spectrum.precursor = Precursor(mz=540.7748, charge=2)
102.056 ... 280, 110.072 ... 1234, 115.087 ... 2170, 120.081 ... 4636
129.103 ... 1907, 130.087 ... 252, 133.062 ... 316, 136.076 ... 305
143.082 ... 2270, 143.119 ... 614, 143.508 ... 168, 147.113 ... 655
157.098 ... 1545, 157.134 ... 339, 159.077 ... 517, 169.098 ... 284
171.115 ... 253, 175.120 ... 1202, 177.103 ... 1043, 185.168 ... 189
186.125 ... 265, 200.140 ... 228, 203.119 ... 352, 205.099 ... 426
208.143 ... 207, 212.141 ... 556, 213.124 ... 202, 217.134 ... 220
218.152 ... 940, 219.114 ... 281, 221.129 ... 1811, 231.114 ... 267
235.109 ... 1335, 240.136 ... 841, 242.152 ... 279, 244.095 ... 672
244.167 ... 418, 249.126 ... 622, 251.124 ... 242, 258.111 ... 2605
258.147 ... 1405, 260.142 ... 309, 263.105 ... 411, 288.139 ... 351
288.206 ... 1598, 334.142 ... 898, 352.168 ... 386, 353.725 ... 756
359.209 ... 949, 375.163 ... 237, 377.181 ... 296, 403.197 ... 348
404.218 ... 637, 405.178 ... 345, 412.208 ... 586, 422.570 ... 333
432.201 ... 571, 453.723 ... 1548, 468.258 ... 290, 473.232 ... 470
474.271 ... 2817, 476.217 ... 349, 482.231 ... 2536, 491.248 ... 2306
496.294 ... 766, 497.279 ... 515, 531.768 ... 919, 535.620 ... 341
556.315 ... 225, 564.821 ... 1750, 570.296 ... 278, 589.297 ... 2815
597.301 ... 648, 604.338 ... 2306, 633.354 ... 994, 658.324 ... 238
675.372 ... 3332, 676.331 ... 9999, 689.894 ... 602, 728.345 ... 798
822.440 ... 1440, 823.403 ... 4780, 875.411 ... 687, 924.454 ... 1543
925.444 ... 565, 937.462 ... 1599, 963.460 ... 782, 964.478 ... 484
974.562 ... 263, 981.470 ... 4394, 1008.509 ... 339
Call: VGTFSDGEIR (prob. 99%)
Modifications: none
Chemical formula: C46H73N13O17
Theoretical neutral mass: 1079.5247 Da
Mass error: +9.5 ppm
Cleavages seen: 8 of 9
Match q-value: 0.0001
Protein match: Ribose-phosphate pyrophosphokinase (prs, A0A4V0YQP3)
Position in protein: 34-43
Order not shown by the fragments: G7-E8
Ions assigned:
676.331	y6
823.403	y7
120.081	imm. F
981.470	y9
474.271	y4
589.297	y5
482.231	y9-H2O^2
491.248	y9^2
129.103	a2
221.129	TF-CO internal
288.206	y2
453.723	y8-H2O^2
157.098	b2
924.454	y8
258.147	b3
235.109	FS internal
175.120	y1
531.768	parent-H2O^2
240.136	b3-H2O
963.460	y9-H2O
249.126	TF internal
412.208	y7^2
159.077	GT internal
403.197	y7-H2O^2
102.056	imm. E
231.114	TF-H2O internal
658.324	y6-H2O

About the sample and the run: The sample: material: cells; genotype: wild type; treatment: electron donor: methanol; dose: 20 mM; medium: sulfate basal medium with cobalt and vitamin B12; time: mid-exponential phase. Protease: trypsin. MS2 spectra: HCD, acquired on Orbitrap Exploris 480.